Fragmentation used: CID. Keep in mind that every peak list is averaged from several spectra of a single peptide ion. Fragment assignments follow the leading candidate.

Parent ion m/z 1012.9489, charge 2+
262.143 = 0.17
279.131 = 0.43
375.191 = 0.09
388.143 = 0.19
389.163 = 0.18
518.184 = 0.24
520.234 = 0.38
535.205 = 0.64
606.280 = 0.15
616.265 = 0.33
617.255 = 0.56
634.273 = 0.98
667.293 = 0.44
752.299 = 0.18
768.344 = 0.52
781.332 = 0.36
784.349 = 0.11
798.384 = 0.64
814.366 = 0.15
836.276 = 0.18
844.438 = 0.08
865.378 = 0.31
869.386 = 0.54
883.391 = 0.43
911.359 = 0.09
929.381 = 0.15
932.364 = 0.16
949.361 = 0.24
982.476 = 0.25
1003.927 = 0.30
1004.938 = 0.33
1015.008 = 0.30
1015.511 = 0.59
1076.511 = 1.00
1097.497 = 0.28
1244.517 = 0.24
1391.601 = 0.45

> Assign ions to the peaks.
262.143  y_2
520.234  y_4
667.293  y_5
768.344  y_6
869.386  y_7
982.476  y_8
1097.497  y_9
1244.517  y_10
1391.601  y_11
883.391  y_14^2+
388.143  b_4
535.205  b_5
634.273  b_6
781.332  b_7
518.184  b_5-NH3
616.265  b_6-H2O
617.255  b_6-NH3
911.359  b_8-NH3
606.280  a_6
1003.927  p-H2O^2+
375.191  internal QFV

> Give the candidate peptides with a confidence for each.
DGSQFVFM[+15.9949]DLTTFEESR [99%]

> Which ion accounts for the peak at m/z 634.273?
For m/z 634.273, the assignment is b_6: the first 6 residues (DGSQFV), charge 1+.

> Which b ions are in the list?
b4, b5, b6 and b7.

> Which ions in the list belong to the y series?
y2, y4, y5, y6, y7, y8, y9, y10, y11 and y14.